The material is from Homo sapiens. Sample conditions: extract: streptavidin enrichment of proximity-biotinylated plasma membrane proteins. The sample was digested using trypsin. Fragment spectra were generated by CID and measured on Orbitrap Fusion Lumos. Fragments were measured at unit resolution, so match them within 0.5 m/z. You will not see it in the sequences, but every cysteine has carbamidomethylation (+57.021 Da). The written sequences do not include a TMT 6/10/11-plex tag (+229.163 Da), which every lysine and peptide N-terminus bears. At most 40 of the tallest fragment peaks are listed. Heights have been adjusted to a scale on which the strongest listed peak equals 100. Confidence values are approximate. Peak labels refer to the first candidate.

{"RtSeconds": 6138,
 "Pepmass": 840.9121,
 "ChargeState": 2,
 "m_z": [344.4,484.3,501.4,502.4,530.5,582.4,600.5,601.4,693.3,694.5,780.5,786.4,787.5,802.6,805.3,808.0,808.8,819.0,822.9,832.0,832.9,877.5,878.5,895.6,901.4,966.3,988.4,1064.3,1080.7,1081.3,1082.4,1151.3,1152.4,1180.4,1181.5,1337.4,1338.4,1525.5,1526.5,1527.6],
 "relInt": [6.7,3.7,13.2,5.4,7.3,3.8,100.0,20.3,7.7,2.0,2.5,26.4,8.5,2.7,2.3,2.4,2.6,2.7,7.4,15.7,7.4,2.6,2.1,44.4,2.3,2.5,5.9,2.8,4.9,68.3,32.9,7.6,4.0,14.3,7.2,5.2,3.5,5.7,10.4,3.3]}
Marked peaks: 501.4 (y5), 600.5 (y6), 786.4 (y8), 901.4 (y9), 988.4 (y10), 1337.4 (y12), 344.4 (b1), 530.5 (b2), 693.3 (b3), 780.5 (b4), 895.6 (b5), 966.3 (b6), 1081.3 (b7), 1180.4 (b8), 484.3 (y5-NH3), 582.4 (y6-H2O), 877.5 (b5-H2O), 1064.3 (b7-NH3), 832.0 (precursor-H2O++), 601.4 (y6 isotope), 694.5 (b3 isotope), 787.5 (y8 isotope), 1082.4 (b7 isotope), 1181.5 (b8 isotope), 1338.4 (y12 isotope)
First choice: NWYSDADVPASAR
Est. probability: 0.99
Also possible: none in contention
Modified residues: only the fixed ones
Elemental formula: C71[13C]4H110N19[15N]O24
Error: -0.6 ppm
Share of listed intensity explained: 85%
Cleavages seen: 8 of 12
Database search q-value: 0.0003
Residues whose order the peaks leave open: P9-R13